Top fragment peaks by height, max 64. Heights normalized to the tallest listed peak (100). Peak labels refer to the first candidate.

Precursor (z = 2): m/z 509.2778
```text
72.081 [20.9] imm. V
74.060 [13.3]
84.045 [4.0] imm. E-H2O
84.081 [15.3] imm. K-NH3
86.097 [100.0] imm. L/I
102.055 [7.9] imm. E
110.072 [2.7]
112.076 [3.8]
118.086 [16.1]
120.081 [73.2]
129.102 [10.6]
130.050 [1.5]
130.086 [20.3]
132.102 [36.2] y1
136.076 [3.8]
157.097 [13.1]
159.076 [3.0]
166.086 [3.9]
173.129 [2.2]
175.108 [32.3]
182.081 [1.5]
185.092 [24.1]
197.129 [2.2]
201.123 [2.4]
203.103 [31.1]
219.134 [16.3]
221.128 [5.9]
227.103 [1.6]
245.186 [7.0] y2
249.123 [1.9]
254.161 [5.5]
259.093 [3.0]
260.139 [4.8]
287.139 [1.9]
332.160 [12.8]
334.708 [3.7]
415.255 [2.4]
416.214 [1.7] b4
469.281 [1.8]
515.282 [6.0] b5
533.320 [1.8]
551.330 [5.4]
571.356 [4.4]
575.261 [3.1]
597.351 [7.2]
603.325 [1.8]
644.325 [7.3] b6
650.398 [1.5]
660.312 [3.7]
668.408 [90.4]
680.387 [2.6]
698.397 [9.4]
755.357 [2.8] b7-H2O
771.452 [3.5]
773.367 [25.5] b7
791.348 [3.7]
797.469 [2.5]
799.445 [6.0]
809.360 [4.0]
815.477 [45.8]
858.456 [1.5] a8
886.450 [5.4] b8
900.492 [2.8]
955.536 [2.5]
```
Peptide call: KASEVEEIL
Assignment confidence: probable
Alternatives: none
Calculated monoisotopic mass: 1016.5390 Da
Bonds covered: 5 of 8
Protein: SWI/SNF-related matrix-associated actin-dependent regulator of chromatin subfamily B member 1 (SMARCB1, Q12824)
Stretches of unproven order: K1-E4
Another precursor seems to contribute: TTFPRPVTV [z=2] - 118.086 [y1], 203.103 [b2], 219.134 [y2], 415.255 [y4], 571.356 [y5], 603.325 [b5], 668.408 [y6], 799.445 [b7], 815.477 [y7], 900.492 [b8]

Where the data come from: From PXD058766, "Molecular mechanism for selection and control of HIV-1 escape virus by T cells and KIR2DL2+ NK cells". Organisms in this study: Homo sapiens and Human immunodeficiency virus 1. There was no protease digestion in this experiment. Spectrometer: Q Exactive HF.